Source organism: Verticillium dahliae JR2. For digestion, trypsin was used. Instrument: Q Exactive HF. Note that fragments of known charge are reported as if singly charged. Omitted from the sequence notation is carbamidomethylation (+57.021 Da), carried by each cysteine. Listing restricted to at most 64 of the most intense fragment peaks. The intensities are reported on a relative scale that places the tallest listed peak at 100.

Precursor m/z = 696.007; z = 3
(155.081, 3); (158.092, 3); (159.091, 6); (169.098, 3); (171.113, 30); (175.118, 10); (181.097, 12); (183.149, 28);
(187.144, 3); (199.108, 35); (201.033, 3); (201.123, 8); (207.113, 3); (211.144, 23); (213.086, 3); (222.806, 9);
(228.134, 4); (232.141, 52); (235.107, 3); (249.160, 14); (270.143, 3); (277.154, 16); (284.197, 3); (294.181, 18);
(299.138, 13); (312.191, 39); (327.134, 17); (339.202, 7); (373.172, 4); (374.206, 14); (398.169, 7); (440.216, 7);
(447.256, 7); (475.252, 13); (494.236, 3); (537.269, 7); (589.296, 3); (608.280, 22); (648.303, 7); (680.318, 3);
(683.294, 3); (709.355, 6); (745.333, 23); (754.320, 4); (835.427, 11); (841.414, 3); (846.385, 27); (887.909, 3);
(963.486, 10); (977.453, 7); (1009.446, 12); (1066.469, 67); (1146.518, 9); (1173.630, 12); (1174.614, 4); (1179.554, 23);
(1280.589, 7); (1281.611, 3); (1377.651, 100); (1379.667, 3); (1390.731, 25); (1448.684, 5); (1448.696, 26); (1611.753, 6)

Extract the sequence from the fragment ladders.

A precursor at m/z 696.007 with charge 3+ means a neutral mass of 2084.999 Da.

y series | from C-terminus | start H2O + H+ (19.018):
y1 175.118: +156.100 = R
y2 232.141: +57.023 = G
y4 494.236: +262.095 = a gap that fits D + F, or M + M (order open)
y5 608.280: +114.044 = N
y6 745.333: +137.053 = H
y7 846.385: +101.052 = T
y8 1009.446: +163.061 = Y
y9 1066.469: +57.023 = G
y10 1179.554: +113.085 = L/I
y11 1280.589: +101.035 = T
y12 1377.651: +97.062 = P
y13 1448.696: +71.045 = A
y14 1611.753: +163.057 = Y
Step from the final y ion to the whole peptide (MH+): 474.25 = an unresolved gap

In the b series, reading runs from the N-terminus and begins at a proton (1.007):
b2 199.108: +198.101 = a gap that fits P + T (order open)
b3 312.191: +113.083 = L/I
b4 475.252: +163.061 = Y
b6 709.355: +234.103 = a gap that fits A + Y, or F + S, or H + P (order open)

These singly charged ions give only part of the sequence: <198.101>LYYAPTLGYTHN<262.095>GR. Mass does not tell L from I, so L stands for either.

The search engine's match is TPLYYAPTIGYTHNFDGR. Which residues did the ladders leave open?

- TP: calculated 198.100, observed 198.101
- FD: calculated 262.095, observed 262.095
Peptide mass: 2084.996 Da (calculated).

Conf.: 99%
Assignments: y_1 at 175.118, y_2 at 232.141, y_4 at 494.236, y_5 at 608.280, y_6 at 745.333, y_6^2 at 373.172, y_7 at 846.385, y_8 at 1009.446, y_9 at 1066.469, y_10 at 1179.554, y_11 at 1280.589, y_12 at 1377.651, y_13 at 1448.696, y_14 at 1611.753, y_15^2 at 887.909, b_2 at 199.108, b_3 at 312.191, b_4 at 475.252, b_6 at 709.355, y_1-NH3 at 158.092, y_12-H2O^2 at 680.318, b_2-H2O at 181.097, b_3-H2O at 294.181, a_2 at 171.113, a_3 at 284.197, AP internal at 169.098, PL-CO internal at 183.149, YA-CO internal at 207.113, PL internal at 211.144, YA internal at 235.107, LY-CO internal at 249.160, APT internal at 270.143, LY internal at 277.154, YY-CO internal at 299.138, YY internal at 327.134, PLY internal at 374.206, YYA internal at 398.169, LYY internal at 440.216, PLYY internal at 537.269